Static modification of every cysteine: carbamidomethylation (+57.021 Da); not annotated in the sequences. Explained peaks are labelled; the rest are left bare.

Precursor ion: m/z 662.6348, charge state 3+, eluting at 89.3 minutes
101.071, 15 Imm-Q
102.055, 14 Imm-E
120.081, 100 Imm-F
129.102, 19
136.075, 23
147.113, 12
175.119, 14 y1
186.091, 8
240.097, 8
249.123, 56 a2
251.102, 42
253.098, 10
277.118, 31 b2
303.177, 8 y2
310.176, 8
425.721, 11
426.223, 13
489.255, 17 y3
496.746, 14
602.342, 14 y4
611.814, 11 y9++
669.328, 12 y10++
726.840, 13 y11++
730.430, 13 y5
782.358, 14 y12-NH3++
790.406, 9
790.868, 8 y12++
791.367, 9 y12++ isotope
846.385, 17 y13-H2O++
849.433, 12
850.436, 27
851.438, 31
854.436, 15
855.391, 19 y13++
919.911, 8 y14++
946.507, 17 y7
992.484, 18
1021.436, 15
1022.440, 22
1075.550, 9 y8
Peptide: FEEQDDFESEKLWQR - secure, 99%
PTMs: none
Molecular formula: C88H124N22O31
Calculated monoisotopic mass: 1984.8803 Da
Explained intensity: 57%
Neutral mass: 1984.883 Da
Residues whose order the peaks leave open: S9-E10

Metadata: The study's record names Mus musculus and Rattus norvegicus. Sample conditions: material: brain membrane fraction; treatment: none (input membranes); method: Q Exactive HF-X, HCD top25. Digestion protease: trypsin. The peptide ions were fragmented by HCD.